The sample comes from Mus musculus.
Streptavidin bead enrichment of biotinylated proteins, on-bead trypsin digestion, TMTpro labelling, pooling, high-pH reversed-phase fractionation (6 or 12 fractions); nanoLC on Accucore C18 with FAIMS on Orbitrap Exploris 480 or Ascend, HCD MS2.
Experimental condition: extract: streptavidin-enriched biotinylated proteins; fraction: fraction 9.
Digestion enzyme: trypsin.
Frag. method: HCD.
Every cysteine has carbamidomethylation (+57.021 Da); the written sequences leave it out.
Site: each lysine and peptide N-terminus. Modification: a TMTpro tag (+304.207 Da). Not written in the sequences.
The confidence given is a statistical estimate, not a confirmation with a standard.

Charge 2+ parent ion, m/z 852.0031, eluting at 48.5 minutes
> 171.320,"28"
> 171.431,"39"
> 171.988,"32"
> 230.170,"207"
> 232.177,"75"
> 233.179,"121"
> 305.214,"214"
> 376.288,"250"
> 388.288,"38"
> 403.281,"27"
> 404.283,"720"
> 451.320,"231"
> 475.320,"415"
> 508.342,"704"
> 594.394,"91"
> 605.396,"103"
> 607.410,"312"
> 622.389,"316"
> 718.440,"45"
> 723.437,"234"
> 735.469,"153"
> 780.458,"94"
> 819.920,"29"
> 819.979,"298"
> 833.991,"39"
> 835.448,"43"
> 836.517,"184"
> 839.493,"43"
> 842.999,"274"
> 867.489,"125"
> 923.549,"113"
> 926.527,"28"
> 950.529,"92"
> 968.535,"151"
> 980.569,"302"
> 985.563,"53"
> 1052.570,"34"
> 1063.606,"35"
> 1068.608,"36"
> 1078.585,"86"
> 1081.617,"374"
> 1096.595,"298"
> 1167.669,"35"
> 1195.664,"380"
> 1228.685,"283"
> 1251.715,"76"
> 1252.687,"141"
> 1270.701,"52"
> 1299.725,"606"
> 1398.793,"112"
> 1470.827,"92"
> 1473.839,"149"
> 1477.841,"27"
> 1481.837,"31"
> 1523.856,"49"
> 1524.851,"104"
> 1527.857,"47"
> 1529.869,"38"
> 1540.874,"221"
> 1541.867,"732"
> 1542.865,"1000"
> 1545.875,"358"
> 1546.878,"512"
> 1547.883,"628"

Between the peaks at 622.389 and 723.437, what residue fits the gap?
The difference is 101.048, which corresponds to threonine (T), residue mass 101.048.

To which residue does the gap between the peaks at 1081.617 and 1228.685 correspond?
With a residue mass of 147.068, phenylalanine (F) matches the gap of 147.068.

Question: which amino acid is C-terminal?
Lysine (K)

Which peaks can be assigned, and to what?
ion	m/z
whole tag	305.214
a1	376.288
b1	404.283
y1	451.320
b2	475.320
y2	508.342
a3	594.394
y3	607.410
b3	622.389
y4-NH3	718.440
b4	723.437
y4	735.469
b5	780.458
y5	836.517
a6	839.493
prec-H2O²⁺	842.999
b6	867.489
y6	923.549
b7-H2O	950.529
b7	968.535
y7	980.569
y8-H2O	1063.606
a8	1068.608
b8-H2O	1078.585
y8	1081.617
b8	1096.595
a9	1167.669
b9	1195.664
y9	1228.685
b10	1252.687
y10	1299.725

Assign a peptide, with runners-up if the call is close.
1) VAFTGSTQVGK [almost certain]